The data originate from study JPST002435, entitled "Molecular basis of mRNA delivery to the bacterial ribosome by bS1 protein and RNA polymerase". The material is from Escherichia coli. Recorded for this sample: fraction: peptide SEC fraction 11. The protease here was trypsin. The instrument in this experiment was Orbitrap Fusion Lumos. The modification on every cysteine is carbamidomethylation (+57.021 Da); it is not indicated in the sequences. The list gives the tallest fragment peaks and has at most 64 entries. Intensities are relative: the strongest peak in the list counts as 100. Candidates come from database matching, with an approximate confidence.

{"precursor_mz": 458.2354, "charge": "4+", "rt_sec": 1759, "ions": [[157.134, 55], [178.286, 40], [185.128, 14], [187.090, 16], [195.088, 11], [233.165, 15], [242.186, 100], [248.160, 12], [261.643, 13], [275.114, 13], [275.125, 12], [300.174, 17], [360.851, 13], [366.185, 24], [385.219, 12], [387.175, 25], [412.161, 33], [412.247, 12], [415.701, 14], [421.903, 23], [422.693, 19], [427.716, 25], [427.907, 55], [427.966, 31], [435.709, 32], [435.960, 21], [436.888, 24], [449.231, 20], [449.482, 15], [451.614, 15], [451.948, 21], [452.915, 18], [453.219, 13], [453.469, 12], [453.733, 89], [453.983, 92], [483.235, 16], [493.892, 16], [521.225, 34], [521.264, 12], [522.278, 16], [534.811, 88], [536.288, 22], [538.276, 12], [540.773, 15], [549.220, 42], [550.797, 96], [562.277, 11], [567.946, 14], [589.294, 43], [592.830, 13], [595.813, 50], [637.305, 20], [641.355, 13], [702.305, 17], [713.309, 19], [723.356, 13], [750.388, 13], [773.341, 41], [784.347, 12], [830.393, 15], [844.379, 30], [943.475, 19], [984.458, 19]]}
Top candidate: [Gln->pyro-Glu]-QYHHPLAIHLDHHTK (confident, 99%)
PTMs: cyclisation to pyroglutamate on the N-terminus | Molecular formula: C84H120N26O21 | Calculated mass: 1828.9121 Da | Error: +0.2 ppm | Cleavages seen: 11 of 14 | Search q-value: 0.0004 | Source protein: D-tagatose-1,6-bisphosphate aldolase subunit GatY (gatY, P0C8J6) | Position in protein: 72-86 | Taxon: Escherichia coli | Order not shown by the fragments: Q1-H3, T14-K15
Explained peaks: 248.160 -> y2; 261.643 -> y4++; 275.114 -> b4++; 360.851 -> b9+++; 385.219 -> y3; 412.161 -> b3; 415.701 -> b7++; 427.907 -> y11+++; 436.888 -> b11+++; 453.733 -> p-H2O++++; 453.983 -> p-NH3++++; 521.225 -> a4; 522.278 -> y4; 536.288 -> y9++; 540.773 -> b9++; 549.220 -> b4; 592.830 -> y10++; 637.305 -> y5; 641.355 -> y11++; 723.356 -> b12++; 750.388 -> y6; 830.393 -> b7; 943.475 -> b8